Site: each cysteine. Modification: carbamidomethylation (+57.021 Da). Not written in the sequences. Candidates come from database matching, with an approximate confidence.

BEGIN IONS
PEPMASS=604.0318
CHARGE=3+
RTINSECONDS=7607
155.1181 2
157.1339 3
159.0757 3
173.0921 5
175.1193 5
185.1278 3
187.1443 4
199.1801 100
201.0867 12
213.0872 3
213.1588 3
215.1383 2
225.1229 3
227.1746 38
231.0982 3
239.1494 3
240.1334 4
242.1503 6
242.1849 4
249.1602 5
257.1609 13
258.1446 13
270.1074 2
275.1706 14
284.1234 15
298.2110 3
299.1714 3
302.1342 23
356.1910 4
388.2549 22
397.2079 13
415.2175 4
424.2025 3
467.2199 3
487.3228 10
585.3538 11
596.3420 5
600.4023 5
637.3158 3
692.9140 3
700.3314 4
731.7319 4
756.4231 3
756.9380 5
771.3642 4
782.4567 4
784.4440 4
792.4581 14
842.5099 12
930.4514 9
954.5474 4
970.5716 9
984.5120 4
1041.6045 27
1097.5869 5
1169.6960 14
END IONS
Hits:
#1 LLAETLKAQGGQLVLQK (99%)
Modifications: none
Formula: C81H144N22O24
Calculated mass: 1809.0724 Da
Precursor mass error: +0.7 ppm
Bonds covered: 10 of 16
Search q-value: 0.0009
Stretches of unproven order: E4-L6, G10-Q12, Q16-K17
Fragment matches: 157.1339 -> internal-LA-28; 173.0921 -> internal-AE-28; 185.1278 -> internal-LA; 187.1443 -> internal-TL-28; 199.1801 -> a2; 201.0867 -> internal-AE; 213.0872 -> internal-ET-18; 213.1588 -> internal-LV; 215.1383 -> internal-TL; 227.1746 -> b2; 231.0982 -> internal-ET; 242.1503 -> internal-QL; 242.1849 -> internal-LK; 257.1609 -> y2-18; 258.1446 -> y2-17; 275.1706 -> y2; 284.1234 -> internal-AET-18; 298.2110 -> b3; 299.1714 -> internal-GQL; 302.1342 -> internal-AET; 356.1910 -> internal-GGQL; 388.2549 -> y3; 415.2175 -> internal-LAET; 487.3228 -> y4; 585.3538 -> y11^2; 600.4023 -> y5; 756.9380 -> y14^2; 792.4581 -> y15^2; 842.5099 -> y8; 970.5716 -> y9; 1041.6045 -> y10; 1169.6960 -> y11

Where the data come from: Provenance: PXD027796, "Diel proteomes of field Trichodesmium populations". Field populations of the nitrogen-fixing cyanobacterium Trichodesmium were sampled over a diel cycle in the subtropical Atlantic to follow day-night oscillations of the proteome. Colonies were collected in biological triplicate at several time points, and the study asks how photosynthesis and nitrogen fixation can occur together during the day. Proteins were digested with trypsin. Instrument = Q Exactive HF.